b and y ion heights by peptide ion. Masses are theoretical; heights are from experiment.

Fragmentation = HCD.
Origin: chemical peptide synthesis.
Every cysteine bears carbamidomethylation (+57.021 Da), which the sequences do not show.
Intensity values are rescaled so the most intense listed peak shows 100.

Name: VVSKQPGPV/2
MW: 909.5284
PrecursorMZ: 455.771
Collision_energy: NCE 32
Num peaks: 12
118.09 2 y1
199.14 20 b2
215.14 36 y2
272.16 14 y3
369.21 100 y4
497.27 7 y5
542.33 4 b5
625.37 6 y6
696.40 6 b7
712.40 55 y7
793.46 1 b8
811.47 9 y8

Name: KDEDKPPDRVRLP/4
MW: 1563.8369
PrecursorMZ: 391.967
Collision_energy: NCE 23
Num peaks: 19
116.07 2 y1
244.13 3 b2
308.65 2 b5^2+
317.19 34 y8^3+
320.72 7 y5^2+
357.18 2 b6^2+
359.89 8 y9^3+
373.17 5 b3
378.23 1 y6^2+
398.23 19 y10^3+
426.76 40 y7^2+
441.25 3 y11^3+
463.22 1 b8^2+
475.28 100 y8^2+
479.59 33 y12^3+
488.20 8 b4
539.33 2 y9^2+
596.84 2 y10^2+
616.29 5 b5

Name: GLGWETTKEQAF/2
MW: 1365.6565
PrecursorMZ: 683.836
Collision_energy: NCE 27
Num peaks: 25
166.09 58 y1
171.11 28 b2
228.13 18 b3
237.12 49 y2
365.18 6 y3
414.21 26 b4
494.22 5 y4
501.75 4 b9^2+
543.26 20 b5
565.78 10 b10^2+
570.27 7 y9^2+
598.78 3 y10^2+
601.30 15 b11^2+
622.32 24 y5
644.30 10 b6
723.37 34 y6
745.35 7 b7
824.41 84 y7
873.45 5 b8
953.46 100 y8
1002.49 22 b9
1130.55 34 b10
1139.54 9 y9
1196.56 30 y10
1201.58 15 b11

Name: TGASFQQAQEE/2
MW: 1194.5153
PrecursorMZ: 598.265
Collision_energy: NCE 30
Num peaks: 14
148.06 100 y1
159.08 27 b2
230.11 27 b3
277.10 44 y2
317.15 15 b4
405.16 19 y3
464.21 11 b5
476.20 11 y4
592.27 21 b6
604.26 15 y5
720.33 18 b7
791.37 21 b8
919.43 18 b9
1048.47 10 b10

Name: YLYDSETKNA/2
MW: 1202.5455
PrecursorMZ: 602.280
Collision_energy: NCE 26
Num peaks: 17
204.10 6 y2
277.15 48 b2
332.19 6 y3
433.24 8 y4
440.22 4 b3
464.21 4 y8^2+
520.75 1 y9^2+
555.24 3 b4
557.76 2 b9^2+
562.28 3 y5
649.32 18 y6
764.34 26 y7
771.32 2 b6
872.37 2 b7
927.41 100 y8
1000.46 4 b8
1040.49 11 y9

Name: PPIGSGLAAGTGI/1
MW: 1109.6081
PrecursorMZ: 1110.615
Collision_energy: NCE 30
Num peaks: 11
308.20 46 b3
365.22 28 b4
452.25 37 b5
509.27 30 b6
622.36 67 b7
693.39 100 b8
764.43 82 b9
803.43 17 y10
821.45 23 b10
922.50 21 b11
1013.56 43 y12

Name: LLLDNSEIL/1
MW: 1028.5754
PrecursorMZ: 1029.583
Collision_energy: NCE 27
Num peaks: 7
227.18 45 b2
340.26 13 b3
455.29 27 b4
569.33 13 b5
656.36 31 b6
785.40 100 b7
898.49 59 b8

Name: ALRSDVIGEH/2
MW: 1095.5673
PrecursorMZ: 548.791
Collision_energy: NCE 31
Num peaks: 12
156.08 100 y1
185.13 20 b2
285.12 5 y2
341.23 2 b3
342.14 17 y3
455.22 6 y4
543.29 11 b5
554.29 5 y5
642.36 12 b6
755.44 14 b7
812.46 12 b8
941.51 52 b9

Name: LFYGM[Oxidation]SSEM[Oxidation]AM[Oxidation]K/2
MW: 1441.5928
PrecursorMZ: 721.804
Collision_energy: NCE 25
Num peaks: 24
147.11 6 y1
261.16 56 b2
294.15 5 y2
365.19 6 y3
424.22 8 b3
481.24 4 b4
481.69 6 y8^2+
510.20 4 y9^2+
512.22 6 y4
591.73 100 y10^2+
628.28 5 b5
641.26 6 y5
665.26 21 y11^2+
715.31 2 b6
728.30 12 y6
815.33 23 y7
931.39 1 b8
962.36 10 y8
1019.38 44 y9
1078.42 1 b9
1149.46 1 b10
1182.45 39 y10
1296.49 2 b11
1329.52 2 y11

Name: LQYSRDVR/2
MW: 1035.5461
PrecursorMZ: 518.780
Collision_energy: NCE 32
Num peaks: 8
175.12 10 y1
242.15 7 b2
274.19 100 y2
462.24 1 y7^2+
648.35 2 b5
763.37 81 b6
795.41 1 y6
862.44 2 b7